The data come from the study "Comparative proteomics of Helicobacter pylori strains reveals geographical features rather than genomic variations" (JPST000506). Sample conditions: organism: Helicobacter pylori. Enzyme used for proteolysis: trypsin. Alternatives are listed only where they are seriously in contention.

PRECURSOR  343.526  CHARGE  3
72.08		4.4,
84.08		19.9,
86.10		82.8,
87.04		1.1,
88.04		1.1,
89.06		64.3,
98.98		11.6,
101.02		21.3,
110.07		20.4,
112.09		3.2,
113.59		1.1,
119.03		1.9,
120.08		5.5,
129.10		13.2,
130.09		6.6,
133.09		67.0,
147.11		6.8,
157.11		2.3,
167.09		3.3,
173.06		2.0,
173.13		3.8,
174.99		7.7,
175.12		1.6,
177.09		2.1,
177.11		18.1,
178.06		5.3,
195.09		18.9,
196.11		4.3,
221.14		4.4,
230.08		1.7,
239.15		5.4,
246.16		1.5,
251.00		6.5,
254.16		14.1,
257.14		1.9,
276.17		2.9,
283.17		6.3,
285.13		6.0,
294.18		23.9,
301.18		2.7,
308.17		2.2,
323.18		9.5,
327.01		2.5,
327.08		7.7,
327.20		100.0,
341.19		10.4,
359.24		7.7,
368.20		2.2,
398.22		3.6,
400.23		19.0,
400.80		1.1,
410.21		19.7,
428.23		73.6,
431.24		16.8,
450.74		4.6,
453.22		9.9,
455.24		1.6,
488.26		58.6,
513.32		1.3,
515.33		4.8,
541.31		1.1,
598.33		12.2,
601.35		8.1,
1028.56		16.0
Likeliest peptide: RPSSLGHFK, 0.99
Theoretical neutral mass: 1027.5563 Da | Bonds covered: 7 of 8 | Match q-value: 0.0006 | Neutral mass: 1027.556 Da | Stretches of unproven order: R1-P2
Marked peaks:
m/z 84.08: imm(K-NH3)
m/z 86.10: imm(L/I)
m/z 110.07: imm(H)
m/z 112.09: imm(R-NH3)
m/z 120.08: imm(F)
m/z 129.10: y1-H2O+
m/z 130.09: y1-NH3+
m/z 147.11: y1+
m/z 167.09: int GH-CO
m/z 195.09: int GH
m/z 254.16: b2+
m/z 257.14: int HF-CO
m/z 276.17: y2-H2O+
m/z 285.13: int HF
m/z 294.18: y2+
m/z 301.18: y5++
m/z 308.17: int LGH
m/z 323.18: b3-H2O+
m/z 341.19: b3+
m/z 368.20: b7++
m/z 400.23: a4+
m/z 410.21: b4-H2O+
m/z 428.23: b4+
m/z 431.24: y3+
m/z 455.24: int LGHF
m/z 488.26: y4+
m/z 513.32: a5+
m/z 541.31: b5+
m/z 598.33: b6+
m/z 601.35: y5+
m/z 1028.56: precursor+